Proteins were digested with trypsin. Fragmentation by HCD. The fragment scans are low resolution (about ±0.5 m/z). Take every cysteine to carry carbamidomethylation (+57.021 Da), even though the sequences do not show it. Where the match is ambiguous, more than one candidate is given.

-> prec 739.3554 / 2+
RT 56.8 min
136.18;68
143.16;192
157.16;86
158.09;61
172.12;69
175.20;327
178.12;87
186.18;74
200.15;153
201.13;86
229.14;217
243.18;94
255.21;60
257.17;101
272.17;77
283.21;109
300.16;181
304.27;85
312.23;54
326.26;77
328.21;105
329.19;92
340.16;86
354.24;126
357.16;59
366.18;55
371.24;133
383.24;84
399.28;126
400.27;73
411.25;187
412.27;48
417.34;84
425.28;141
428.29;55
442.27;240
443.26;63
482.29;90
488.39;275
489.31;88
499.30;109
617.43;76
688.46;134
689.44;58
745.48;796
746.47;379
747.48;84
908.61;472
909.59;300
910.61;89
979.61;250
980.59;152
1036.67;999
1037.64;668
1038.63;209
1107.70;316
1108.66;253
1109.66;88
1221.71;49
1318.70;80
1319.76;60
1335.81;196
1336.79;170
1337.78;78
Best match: [Carbamyl]-VGGNAGAYGAEALER
Match confidence: very likely
Modified residues: carbamylation on the N-terminus
Elemental formula: C61H96N20O23
Monoisotopic mass: 1476.6957 Da
Error: +0.4 ppm
Matched intensity: 78%
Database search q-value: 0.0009
What each peak is: 136.18 is immonium Y; 143.16 is b1; 157.16 is y1-H2O; 172.12 is a2; 175.20 is y1; 200.15 is b2; 229.14 is a3; 257.17 is b3; 304.27 is y2; 354.24 is b4-NH3; 371.24 is b4; 399.28 is y3-H2O; 417.34 is y3; 425.28 is b5-NH3; 442.27 is b5; 443.26 is b5 isotope; 482.29 is b6-NH3; 488.39 is y4; 489.31 is y4 isotope; 499.30 is b6; 617.43 is y5; 688.46 is y6; 689.44 is y6 isotope; 745.48 is y7; 746.47 is y7 isotope; 908.61 is y8; 909.59 is y8 isotope; 979.61 is y9; 980.59 is y9 isotope; 1036.67 is y10; 1037.64 is y10 isotope; 1107.70 is y11; 1108.66 is y11 isotope; 1221.71 is y12; 1318.70 is y14-NH3; 1319.76 is y14-NH3 isotope; 1335.81 is y14; 1336.79 is y14 isotope